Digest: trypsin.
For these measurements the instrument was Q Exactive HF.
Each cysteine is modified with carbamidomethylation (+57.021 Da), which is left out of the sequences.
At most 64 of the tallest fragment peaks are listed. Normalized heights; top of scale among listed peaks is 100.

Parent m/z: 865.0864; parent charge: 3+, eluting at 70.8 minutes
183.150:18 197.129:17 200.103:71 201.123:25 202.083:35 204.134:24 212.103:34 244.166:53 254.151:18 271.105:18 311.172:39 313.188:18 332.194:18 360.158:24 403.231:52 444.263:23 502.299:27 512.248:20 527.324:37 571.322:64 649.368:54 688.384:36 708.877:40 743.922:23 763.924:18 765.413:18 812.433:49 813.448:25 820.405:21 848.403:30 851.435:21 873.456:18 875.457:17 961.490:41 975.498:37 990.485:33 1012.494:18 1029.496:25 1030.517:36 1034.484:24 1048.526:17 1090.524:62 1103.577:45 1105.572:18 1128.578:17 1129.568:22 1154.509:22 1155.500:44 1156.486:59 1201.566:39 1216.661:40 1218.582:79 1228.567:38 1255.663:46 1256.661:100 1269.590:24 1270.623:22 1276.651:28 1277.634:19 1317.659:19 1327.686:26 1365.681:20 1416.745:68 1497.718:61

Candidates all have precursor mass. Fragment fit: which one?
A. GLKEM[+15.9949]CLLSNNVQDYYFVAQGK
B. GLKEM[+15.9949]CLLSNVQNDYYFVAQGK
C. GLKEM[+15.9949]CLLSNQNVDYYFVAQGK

Answer: A

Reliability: 99%
Fragment assignments: y2 = 204.13 | y3 = 332.19 | y4 = 403.23 | y5 = 502.30 | y6 = 649.37 | y7 = 812.43 | a7 = 820.41 | b7 = 848.40 | b8 = 961.49 | y8 = 975.50 | b9-H2O = 1030.52 | b9 = 1048.53 | y9 = 1090.52 | y10-NH3 = 1201.57 | y10 = 1218.58 | y11 = 1317.66